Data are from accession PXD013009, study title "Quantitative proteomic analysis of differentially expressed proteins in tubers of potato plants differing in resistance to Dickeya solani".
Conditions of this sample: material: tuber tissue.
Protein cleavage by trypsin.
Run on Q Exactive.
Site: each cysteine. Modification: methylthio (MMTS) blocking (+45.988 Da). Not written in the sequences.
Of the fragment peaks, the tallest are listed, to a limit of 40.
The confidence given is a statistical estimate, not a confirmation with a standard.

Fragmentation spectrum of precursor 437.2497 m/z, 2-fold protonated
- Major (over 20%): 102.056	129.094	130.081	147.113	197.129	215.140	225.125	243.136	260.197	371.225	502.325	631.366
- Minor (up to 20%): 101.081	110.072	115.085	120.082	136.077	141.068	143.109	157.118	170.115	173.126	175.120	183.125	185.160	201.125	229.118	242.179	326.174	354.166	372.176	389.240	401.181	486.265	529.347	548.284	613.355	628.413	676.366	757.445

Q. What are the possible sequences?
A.
  ELELELK - very high, 98%

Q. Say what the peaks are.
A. 147.113 = y1, 260.197 = y2, 389.240 = y3, 502.325 = y4, 631.366 = y5, 243.136 = b2, 372.176 = b3, 371.225 = y3-H2O, 613.355 = y5-H2O, 225.125 = b2-H2O, 354.166 = b3-H2O, 102.056 = a1, 215.140 = a2